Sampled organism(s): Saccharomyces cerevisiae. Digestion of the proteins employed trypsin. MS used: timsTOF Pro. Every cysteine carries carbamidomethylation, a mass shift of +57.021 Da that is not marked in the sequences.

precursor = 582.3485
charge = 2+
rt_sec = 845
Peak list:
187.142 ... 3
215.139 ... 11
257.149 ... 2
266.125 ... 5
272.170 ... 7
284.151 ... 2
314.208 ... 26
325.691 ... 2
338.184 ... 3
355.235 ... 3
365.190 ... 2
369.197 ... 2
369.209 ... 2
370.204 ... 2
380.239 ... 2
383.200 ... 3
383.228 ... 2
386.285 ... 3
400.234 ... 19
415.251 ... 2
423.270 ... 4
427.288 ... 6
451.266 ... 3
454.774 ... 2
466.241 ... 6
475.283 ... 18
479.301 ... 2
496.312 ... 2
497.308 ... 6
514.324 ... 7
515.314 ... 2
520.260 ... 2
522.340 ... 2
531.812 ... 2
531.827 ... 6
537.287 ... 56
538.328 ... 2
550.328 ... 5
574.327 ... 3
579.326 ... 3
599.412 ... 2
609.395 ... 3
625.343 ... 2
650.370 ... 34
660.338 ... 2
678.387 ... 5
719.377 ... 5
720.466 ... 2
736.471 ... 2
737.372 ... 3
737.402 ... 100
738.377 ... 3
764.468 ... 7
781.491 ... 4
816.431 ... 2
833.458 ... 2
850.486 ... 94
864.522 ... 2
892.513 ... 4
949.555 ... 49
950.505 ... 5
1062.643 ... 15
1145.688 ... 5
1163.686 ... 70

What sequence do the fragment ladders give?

The neutral mass of the precursor (m/z 582.3485, 2+) is 1162.682 Da.

y ions: C-terminus first, starting mass water plus a proton (19.018):
y2 272.170: +253.152 = a mass that would fit P + R
y3 400.234: +128.064 = Q
y4 537.287: +137.053 = H
y5 650.370: +113.083 = L/I
y6 737.402: +87.032 = S
y7 850.486: +113.084 = L/I
y8 949.555: +99.069 = V
y9 1062.643: +113.088 = L/I
Final y -> MH+: 101.05 = T

b series read N-terminus first; origin at a proton (1.007):
b2 215.139: +214.132 = a mass that would fit L/I + T
b3 314.208: +99.069 = V
b4 427.288: +113.080 = L/I
b5 514.324: +87.036 = S
b7 764.468: +250.144 = a mass that would fit H + L/I
b8 892.513: +128.045 = Q
MH+ - H2O - last b ion: 253.17 = a mass that would fit P + R

That gives TLVLSLHQ{253.152}; these steps do not settle the rest. Mass does not tell L from I, so L stands for either.

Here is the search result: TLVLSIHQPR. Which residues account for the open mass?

253.152 = PR (calculated 253.154)
The peptide's calculated mass is 1162.682 Da.

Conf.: 0.99
Fragment annotation:
  187.142 a2
  215.139 b2
  266.125 int HQ
  272.170 y2
  314.208 b3
  325.691 y5(2+)
  338.184 int SIH
  369.209 y6(2+)
  383.200 y3-NH3
  400.234 y3
  427.288 b4
  451.266 int LSIH
  466.241 int SIHQ
  475.283 y8(2+)
  496.312 b5-H2O
  514.324 b5
  520.260 y4-NH3
  531.827 y9(2+)
  537.287 y4
  609.395 b6-H2O
  650.370 y5
  736.471 a7
  737.402 y6
  764.468 b7
  833.458 y7-NH3
  850.486 y7
  892.513 b8
  949.555 y8
  1062.643 y9
  1163.686 p